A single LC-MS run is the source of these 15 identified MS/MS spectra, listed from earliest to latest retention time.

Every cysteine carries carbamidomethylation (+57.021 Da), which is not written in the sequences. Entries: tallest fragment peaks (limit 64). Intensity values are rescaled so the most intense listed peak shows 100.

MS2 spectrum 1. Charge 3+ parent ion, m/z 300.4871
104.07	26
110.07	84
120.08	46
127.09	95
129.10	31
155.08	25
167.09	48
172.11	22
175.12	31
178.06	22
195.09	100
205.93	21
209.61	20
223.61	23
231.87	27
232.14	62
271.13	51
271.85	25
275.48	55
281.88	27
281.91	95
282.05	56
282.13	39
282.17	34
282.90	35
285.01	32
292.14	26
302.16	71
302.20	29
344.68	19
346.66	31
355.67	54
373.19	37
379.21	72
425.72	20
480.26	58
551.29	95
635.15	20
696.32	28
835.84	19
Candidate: GPGHATFGR
Conf.: 99%
Theoretical neutral mass: 898.4409 Da
Bond coverage: 7 of 8
Protein match: Protein PRRC2B (PRRC2B, Q5JSZ5)
Fragment annotation: 175.12 -> y1 | 232.14 -> y2 | 379.21 -> y3 | 480.26 -> y4 | 551.29 -> y5 | 344.68 -> y6^2+ | 373.19 -> y7^2+ | 155.08 -> b2 | 127.09 -> a2 | 292.14 -> internal PGH | 110.07 -> imm. H | 120.08 -> imm. F

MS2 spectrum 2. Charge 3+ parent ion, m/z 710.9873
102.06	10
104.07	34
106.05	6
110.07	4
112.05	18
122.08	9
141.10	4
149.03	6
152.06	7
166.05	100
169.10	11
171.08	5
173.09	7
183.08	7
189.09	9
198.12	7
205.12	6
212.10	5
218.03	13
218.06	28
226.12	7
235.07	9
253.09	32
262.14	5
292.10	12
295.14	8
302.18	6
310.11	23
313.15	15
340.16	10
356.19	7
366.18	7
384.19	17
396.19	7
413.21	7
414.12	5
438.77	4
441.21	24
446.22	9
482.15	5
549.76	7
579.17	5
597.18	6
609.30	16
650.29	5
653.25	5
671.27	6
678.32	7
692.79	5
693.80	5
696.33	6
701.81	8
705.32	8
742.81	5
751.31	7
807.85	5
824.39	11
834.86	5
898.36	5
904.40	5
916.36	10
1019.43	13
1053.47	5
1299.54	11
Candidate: QRGSETGSETHESDLAPSDK
Conf.: 90%
Theoretical neutral mass: 2129.9461 Da
Bond coverage: 7 of 19
Protein match: Protein PRRC2A (PRRC2A, P48634)
Fragment annotation: 262.14 -> y2 | 446.22 -> y4 | 549.76 -> y10^2+ | 1299.54 -> b12 | 650.29 -> b12^2+ | 693.80 -> b13^2+ | 751.31 -> b14^2+ | 807.85 -> b15^2+ | 742.81 -> b14-17^2+ | 834.86 -> b16-17^2+ | 705.32 -> precursor-17^3+ | 102.06 -> imm. E | 110.07 -> imm. H

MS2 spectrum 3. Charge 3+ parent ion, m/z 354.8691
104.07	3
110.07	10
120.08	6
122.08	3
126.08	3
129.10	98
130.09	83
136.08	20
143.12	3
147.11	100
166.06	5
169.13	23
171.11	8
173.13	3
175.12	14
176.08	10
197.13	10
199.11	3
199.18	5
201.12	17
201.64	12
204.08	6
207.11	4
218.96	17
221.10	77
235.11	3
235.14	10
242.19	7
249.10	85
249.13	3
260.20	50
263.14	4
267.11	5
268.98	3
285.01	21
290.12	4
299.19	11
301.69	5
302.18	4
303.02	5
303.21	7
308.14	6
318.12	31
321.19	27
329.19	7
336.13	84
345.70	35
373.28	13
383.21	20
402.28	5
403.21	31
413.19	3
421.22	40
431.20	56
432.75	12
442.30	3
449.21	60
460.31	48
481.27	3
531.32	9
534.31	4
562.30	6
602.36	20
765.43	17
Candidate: TPVYAEVKR
Conf.: 90%
Theoretical neutral mass: 1061.5869 Da
Bond coverage: 8 of 8
Fragment annotation: 175.12 -> y1 | 303.21 -> y2 | 402.28 -> y3 | 201.64 -> y3^2+ | 531.32 -> y4 | 602.36 -> y5 | 301.69 -> y5^2+ | 765.43 -> y6 | 383.21 -> y6^2+ | 432.75 -> y7^2+ | 481.27 -> y8^2+ | 321.19 -> y8^3+ | 199.11 -> b2 | 171.11 -> a2 | 136.08 -> imm. Y

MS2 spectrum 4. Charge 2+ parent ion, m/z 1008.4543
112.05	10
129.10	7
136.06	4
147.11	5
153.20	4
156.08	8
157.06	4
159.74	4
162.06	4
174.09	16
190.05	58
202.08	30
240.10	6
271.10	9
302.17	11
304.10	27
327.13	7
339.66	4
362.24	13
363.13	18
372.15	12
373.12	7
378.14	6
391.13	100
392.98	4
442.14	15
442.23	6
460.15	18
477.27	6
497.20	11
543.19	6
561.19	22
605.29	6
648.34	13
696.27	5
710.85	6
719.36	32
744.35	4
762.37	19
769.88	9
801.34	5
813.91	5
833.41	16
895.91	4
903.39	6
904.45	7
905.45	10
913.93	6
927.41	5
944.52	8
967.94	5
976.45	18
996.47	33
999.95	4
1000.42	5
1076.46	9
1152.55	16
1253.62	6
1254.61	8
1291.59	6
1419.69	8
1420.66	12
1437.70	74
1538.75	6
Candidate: [Acetyl]-M[Oxidation]NSSTPSTGVYANGNDSKK
Conf.: 99%
Theoretical neutral mass: 2014.8902 Da
Bond coverage: 14 of 18
Fragment annotation: 147.11 -> y1 | 362.24 -> y3 | 477.27 -> y4 | 648.34 -> y6 | 762.37 -> y7 | 833.41 -> y8 | 996.47 -> y9 | 1152.55 -> y11 | 1253.62 -> y12 | 1437.70 -> y14 | 719.36 -> y14^2+ | 1538.75 -> y15 | 769.88 -> y15^2+ | 913.93 -> y18^2+ | 190.05 -> b1 | 304.10 -> b2 | 391.13 -> b3 | 129.10 -> y1-18 | 744.35 -> y7-18 | 1419.69 -> y14-18 | 1420.66 -> y14-17 | 710.85 -> y14-17^2+ | 240.10 -> b2-64 | 327.13 -> b3-64 | 373.12 -> b3-18 | 460.15 -> b4-18 | 561.19 -> b5-18 | 162.06 -> a1 | 363.13 -> a3 | 976.45 -> precursor-64^2+ | 999.95 -> precursor-17^2+ | 174.09 -> internal NS-28 | 202.08 -> internal NS | 442.23 -> internal PSTGV | 605.29 -> internal PSTGVY

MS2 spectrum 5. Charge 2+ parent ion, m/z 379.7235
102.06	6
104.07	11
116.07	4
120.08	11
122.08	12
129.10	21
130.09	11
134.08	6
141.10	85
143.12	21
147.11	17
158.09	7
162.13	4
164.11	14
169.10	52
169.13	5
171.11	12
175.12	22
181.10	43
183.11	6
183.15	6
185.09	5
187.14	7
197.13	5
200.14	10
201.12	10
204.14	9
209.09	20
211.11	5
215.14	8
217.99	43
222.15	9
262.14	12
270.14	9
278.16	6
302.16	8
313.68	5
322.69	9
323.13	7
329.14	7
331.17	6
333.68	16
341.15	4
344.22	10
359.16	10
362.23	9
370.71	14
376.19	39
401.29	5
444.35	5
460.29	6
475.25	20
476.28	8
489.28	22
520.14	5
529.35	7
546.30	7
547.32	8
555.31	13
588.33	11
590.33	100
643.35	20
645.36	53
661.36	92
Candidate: LGLVNDK
Conf.: 99%
Theoretical neutral mass: 757.4334 Da
Bond coverage: 6 of 6
Protein match: Regulator of nonsense transcripts 2 (UPF2, Q9HAU5)
Fragment annotation: 147.11 -> y1 | 262.14 -> y2 | 376.19 -> y3 | 475.25 -> y4 | 588.33 -> y5 | 645.36 -> y6 | 171.11 -> b2 | 129.10 -> y1-18 | 130.09 -> y1-17 | 359.16 -> y3-17 | 143.12 -> a2

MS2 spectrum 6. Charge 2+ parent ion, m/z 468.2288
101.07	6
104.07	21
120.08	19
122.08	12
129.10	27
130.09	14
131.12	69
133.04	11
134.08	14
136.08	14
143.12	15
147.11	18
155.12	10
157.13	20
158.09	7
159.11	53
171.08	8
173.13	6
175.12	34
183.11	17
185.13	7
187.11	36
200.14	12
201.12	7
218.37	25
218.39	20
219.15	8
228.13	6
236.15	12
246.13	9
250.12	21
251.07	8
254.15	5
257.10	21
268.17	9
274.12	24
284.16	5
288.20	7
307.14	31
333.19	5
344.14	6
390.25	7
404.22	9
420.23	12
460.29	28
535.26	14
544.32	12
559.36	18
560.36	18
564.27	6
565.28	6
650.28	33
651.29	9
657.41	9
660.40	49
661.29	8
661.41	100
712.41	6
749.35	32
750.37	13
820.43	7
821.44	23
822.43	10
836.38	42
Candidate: VSVDDLCK
Conf.: 99%
Theoretical neutral mass: 934.4430 Da
Bond coverage: 7 of 7
Protein match: Serine/threonine-protein kinase SMG1 (SMG1, Q96Q15)
Fragment annotation: 147.11 -> y1 | 307.14 -> y2 | 420.23 -> y3 | 535.26 -> y4 | 650.28 -> y5 | 749.35 -> y6 | 836.38 -> y7 | 187.11 -> b2 | 129.10 -> y1-18 | 130.09 -> y1-17 | 268.17 -> b3-18 | 159.11 -> a2 | 344.14 -> internal DDL | 133.04 -> imm. C(cam)

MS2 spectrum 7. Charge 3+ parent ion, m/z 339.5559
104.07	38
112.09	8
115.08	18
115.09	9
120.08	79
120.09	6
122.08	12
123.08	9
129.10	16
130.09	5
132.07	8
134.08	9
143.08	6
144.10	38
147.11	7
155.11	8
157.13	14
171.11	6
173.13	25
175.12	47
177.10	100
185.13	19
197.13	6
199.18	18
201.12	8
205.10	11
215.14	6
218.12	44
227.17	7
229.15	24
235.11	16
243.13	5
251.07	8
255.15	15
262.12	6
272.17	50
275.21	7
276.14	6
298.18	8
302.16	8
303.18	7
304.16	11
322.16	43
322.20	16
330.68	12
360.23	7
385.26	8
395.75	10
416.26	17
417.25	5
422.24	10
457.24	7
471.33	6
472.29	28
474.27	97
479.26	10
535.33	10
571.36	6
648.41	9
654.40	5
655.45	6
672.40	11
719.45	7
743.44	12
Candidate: ILAAIIM[Oxidation]KK
Conf.: 90%
Theoretical neutral mass: 1015.6464 Da
Bond coverage: 7 of 8
Protein match: Double-stranded RNA-specific adenosine deaminase (ADAR, P55265)
Fragment annotation: 147.11 -> y1 | 275.21 -> y2 | 422.24 -> y3 | 535.33 -> y4 | 648.41 -> y5 | 719.45 -> y6 | 360.23 -> y6^2+ | 395.75 -> y7^2+ | 227.17 -> b2 | 129.10 -> y1-18 | 130.09 -> y1-17 | 655.45 -> y6-64 | 199.18 -> a2

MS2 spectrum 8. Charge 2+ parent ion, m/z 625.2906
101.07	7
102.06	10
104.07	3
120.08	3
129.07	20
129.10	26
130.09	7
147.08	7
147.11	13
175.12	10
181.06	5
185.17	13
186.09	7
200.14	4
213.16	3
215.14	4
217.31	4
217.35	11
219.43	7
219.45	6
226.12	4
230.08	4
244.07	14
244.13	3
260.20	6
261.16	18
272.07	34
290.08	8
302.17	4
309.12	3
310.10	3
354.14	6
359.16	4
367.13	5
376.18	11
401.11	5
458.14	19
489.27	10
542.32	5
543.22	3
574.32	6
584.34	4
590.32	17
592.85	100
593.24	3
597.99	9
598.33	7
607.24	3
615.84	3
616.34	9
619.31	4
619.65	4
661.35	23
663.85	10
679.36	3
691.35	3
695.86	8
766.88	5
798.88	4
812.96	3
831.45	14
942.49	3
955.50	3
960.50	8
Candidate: ECEGLATLDNK
Conf.: 99%
Theoretical neutral mass: 1248.5656 Da
Bond coverage: 8 of 10
Protein match: Terminal uridylyltransferase 7 (TUT7, Q5VYS8)
Fragment annotation: 147.11 -> y1 | 261.16 -> y2 | 376.18 -> y3 | 489.27 -> y4 | 590.32 -> y5 | 661.35 -> y6 | 831.45 -> y8 | 960.50 -> y9 | 290.08 -> b2 | 129.10 -> y1-18 | 130.09 -> y1-17 | 244.13 -> y2-17 | 359.16 -> y3-17 | 942.49 -> y9-18 | 272.07 -> b2-18 | 401.11 -> b3-18 | 458.14 -> b4-18 | 102.06 -> a1

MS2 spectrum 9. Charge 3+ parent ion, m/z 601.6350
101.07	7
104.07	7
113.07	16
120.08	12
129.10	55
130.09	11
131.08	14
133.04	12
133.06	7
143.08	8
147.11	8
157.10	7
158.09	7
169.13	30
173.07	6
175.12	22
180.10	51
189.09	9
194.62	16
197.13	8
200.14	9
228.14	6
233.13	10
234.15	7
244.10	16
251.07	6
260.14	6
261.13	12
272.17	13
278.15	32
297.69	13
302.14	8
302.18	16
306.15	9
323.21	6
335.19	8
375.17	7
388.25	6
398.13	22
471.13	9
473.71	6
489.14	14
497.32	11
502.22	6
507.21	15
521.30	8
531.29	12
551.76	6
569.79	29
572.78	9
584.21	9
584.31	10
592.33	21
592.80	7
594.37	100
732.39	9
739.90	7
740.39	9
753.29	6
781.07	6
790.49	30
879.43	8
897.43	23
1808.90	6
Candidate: LM[Oxidation]NEFTNM[Oxidation]PVPPKPR
Conf.: 99%
Theoretical neutral mass: 1801.8855 Da
Bond coverage: 7 of 14
Protein match: Ubiquitin carboxyl-terminal hydrolase 10 (USP10, Q14694)
Fragment annotation: 175.12 -> y1 | 272.17 -> y2 | 497.32 -> y4 | 594.37 -> y5 | 297.69 -> y5^2+ | 790.49 -> y7 | 261.13 -> b2 | 375.17 -> b3 | 158.09 -> y1-17 | 197.13 -> b2-64 | 233.13 -> a2 | 323.21 -> internal PPK | 120.08 -> imm. F

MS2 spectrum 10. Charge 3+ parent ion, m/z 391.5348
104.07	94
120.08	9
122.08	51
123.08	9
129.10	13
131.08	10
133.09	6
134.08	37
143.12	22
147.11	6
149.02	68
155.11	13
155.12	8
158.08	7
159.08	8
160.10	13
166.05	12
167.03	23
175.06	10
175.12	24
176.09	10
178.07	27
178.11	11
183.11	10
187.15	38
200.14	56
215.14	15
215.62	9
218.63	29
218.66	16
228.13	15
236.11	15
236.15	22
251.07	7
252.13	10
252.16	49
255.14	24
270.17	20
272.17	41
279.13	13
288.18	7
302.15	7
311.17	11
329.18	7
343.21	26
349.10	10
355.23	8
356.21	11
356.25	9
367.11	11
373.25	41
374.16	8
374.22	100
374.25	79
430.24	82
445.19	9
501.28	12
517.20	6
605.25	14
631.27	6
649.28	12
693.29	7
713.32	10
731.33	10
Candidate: NITLDDASAPR
Conf.: 99%
Theoretical neutral mass: 1171.5833 Da
Bond coverage: 8 of 10
Protein match: Cold shock domain-containing protein E1 (CSDE1, O75534)
Fragment annotation: 175.12 -> y1 | 272.17 -> y2 | 343.21 -> y3 | 430.24 -> y4 | 215.62 -> y4^2+ | 501.28 -> y5 | 731.33 -> y7 | 228.13 -> b2 | 329.18 -> b3 | 255.14 -> y2-17 | 713.32 -> y7-18 | 311.17 -> b3-18 | 200.14 -> a2 | 445.19 -> internal TLDD

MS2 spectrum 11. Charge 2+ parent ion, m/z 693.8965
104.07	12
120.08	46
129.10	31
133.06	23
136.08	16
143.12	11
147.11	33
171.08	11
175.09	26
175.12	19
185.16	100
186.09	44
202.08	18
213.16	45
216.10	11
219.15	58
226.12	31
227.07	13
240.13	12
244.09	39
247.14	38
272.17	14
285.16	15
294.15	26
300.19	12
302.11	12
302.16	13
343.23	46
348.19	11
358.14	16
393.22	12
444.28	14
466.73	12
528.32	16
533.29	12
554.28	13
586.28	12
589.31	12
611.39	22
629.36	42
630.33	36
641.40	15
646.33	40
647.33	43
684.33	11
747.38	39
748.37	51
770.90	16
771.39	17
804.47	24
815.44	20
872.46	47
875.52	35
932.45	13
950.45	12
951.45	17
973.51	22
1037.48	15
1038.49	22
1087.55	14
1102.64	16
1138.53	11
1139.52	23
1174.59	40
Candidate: ANVNLAYLGAKPR
Conf.: 90%
Theoretical neutral mass: 1385.7779 Da
Bond coverage: 7 of 12
Fragment annotation: 175.12 -> y1 | 272.17 -> y2 | 528.32 -> y5 | 641.40 -> y6 | 804.47 -> y7 | 1102.64 -> y10 | 186.09 -> b2 | 285.16 -> b3 | 136.08 -> imm. Y
Probable co-eluting peptide: VLSNTGWGQTPVK, charge 2, m/z 693.87; its peaks: 147.11 -> y1 | 213.16 -> b2 | 300.19 -> b3 | 343.23 -> y3 | 444.28 -> y4 | 629.36 -> y6 | 815.44 -> y7 | 872.46 -> y8 | 973.51 -> y9 | 1087.55 -> y10 | 1174.59 -> y11

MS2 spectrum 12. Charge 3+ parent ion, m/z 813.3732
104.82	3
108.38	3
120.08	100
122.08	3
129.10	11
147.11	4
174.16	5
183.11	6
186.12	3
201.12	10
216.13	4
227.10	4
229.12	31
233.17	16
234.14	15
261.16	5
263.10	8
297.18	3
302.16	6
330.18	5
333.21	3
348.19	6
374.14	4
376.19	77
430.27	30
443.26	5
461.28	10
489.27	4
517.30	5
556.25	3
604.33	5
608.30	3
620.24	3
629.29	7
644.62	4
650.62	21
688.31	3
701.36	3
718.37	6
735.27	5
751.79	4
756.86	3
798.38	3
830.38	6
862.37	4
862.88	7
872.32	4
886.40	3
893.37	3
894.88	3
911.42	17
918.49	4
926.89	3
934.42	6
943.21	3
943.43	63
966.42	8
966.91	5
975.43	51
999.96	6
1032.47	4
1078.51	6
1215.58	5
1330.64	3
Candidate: LDFLPEM[Oxidation]M[Oxidation]VDHCSLNSSPVSK
Conf.: 99%
Theoretical neutral mass: 2437.0964 Da
Bond coverage: 14 of 20
Protein match: Isoform 4 of CUGBP Elav-like family member 1 (CELF1, Q92879-4)
Fragment annotation: 147.11 -> y1 | 234.14 -> y2 | 333.21 -> y3 | 430.27 -> y4 | 517.30 -> y5 | 604.33 -> y6 | 718.37 -> y7 | 918.49 -> y9 | 1078.51 -> y10 | 1215.58 -> y11 | 608.30 -> y11^2+ | 862.37 -> y15^2+ | 975.43 -> y17^2+ | 688.31 -> y18^3+ | 229.12 -> b2 | 376.19 -> b3 | 489.27 -> b4 | 129.10 -> y1-18 | 216.13 -> y2-18 | 830.38 -> y15-64^2+ | 943.43 -> y17-64^2+ | 966.42 -> y17-18^2+ | 966.91 -> y17-17^2+ | 201.12 -> a2 | 348.19 -> a3 | 461.28 -> a4 | 227.10 -> internal PE | 233.17 -> internal FL-28 | 261.16 -> internal FL | 263.10 -> internal DF | 620.24 -> internal PEM[Oxidation]M[Oxidation]V | 735.27 -> internal PEM[Oxidation]M[Oxidation]VD | 120.08 -> imm. F | 862.88 -> y15^2+ iso1

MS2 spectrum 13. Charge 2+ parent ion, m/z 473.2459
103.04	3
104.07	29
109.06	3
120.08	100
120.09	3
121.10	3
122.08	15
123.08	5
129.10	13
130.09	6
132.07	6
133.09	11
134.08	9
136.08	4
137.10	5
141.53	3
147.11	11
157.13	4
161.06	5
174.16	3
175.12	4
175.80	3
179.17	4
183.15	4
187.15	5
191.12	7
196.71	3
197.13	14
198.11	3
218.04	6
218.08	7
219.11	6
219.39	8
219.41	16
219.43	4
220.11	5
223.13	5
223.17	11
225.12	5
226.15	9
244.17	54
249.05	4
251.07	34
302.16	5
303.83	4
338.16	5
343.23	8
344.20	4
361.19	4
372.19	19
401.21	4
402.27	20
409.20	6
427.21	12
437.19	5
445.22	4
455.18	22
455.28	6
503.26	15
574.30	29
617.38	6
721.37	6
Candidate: [Gln->pyro-Glu]-QLFACVPK
Conf.: 99%
Theoretical neutral mass: 944.4790 Da
Bond coverage: 6 of 7
Protein match: Ankyrin repeat and KH domain-containing protein 1 (ANKHD1, Q8IWZ3)
Fragment annotation: 147.11 -> y1 | 244.17 -> y2 | 343.23 -> y3 | 503.26 -> y4 | 574.30 -> y5 | 721.37 -> y6 | 361.19 -> y6^2+ | 225.12 -> b2 | 372.19 -> b3 | 129.10 -> y1-18 | 130.09 -> y1-17 | 226.15 -> y2-18 | 197.13 -> a2 | 344.20 -> a3 | 191.12 -> internal FA-28 | 219.11 -> internal FA | 120.08 -> imm. F

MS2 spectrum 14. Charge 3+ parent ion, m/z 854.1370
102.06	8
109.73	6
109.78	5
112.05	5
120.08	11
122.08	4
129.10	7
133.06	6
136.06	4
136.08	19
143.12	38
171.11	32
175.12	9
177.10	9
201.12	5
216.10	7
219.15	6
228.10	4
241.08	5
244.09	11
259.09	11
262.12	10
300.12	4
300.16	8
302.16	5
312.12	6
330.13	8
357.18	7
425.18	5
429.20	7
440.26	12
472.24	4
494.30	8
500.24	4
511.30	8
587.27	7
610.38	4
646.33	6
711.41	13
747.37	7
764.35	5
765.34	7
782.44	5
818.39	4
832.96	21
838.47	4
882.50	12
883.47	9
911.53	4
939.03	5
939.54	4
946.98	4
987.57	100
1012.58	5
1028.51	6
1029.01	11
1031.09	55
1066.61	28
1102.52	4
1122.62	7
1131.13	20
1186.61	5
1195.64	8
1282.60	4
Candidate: GLEEASPLVTSIALGRPVPQPLCR
Conf.: 90%
Theoretical neutral mass: 2559.3843 Da
Bond coverage: 11 of 23
Protein match: 3'-5' exoribonuclease HELZ2 (HELZ2, Q9BYK8)
Fragment annotation: 175.12 -> y1 | 1122.62 -> y9 | 782.44 -> y14^2+ | 832.96 -> y15^2+ | 882.50 -> y16^2+ | 939.03 -> y17^2+ | 987.57 -> y18^2+ | 1031.09 -> y19^2+ | 1066.61 -> y20^2+ | 1131.13 -> y21^2+ | 1195.64 -> y22^2+ | 171.11 -> b2 | 300.16 -> b3 | 429.20 -> b4 | 500.24 -> b5 | 587.27 -> b6 | 143.12 -> a2 | 472.24 -> a5 | 201.12 -> internal VT | 241.08 -> internal EE-18 | 259.09 -> internal EE | 312.12 -> internal EEA-18 | 330.13 -> internal EEA | 102.06 -> imm. E

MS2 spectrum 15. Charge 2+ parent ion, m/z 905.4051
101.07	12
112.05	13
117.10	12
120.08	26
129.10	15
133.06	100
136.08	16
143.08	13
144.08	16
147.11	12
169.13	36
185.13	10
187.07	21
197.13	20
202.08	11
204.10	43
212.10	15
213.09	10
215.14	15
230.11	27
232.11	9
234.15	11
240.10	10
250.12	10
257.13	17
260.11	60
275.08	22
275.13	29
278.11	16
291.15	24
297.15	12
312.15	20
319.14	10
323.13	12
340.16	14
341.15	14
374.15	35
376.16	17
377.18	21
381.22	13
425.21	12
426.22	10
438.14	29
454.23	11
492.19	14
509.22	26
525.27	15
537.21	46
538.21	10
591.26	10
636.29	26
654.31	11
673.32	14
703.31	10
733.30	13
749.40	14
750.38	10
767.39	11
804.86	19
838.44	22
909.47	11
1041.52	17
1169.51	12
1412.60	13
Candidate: NSPVDQSDFFYEFSK
Conf.: 90%
Theoretical neutral mass: 1808.7893 Da
Bond coverage: 7 of 14
Protein match: Terminal uridylyltransferase 7 (TUT7, Q5VYS8)
Fragment annotation: 147.11 -> y1 | 234.15 -> y2 | 381.22 -> y3 | 673.32 -> y5 | 1169.51 -> y9 | 1412.60 -> y11 | 804.86 -> y13^2+ | 202.08 -> b2 | 129.10 -> y1-18 | 101.07 -> imm. Q | 120.08 -> imm. F | 136.08 -> imm. Y

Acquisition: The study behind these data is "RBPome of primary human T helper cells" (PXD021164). Sample organism: Homo sapiens. Experimental condition: material: induced regulatory CD4+ T cells; treatment: UV crosslinking; extract: oligo-dT RNA interactome capture eluate, RNase treated. Proteolysis: trypsin. Fragmentation was carried out by HCD, with Q Exactive HF as the instrument.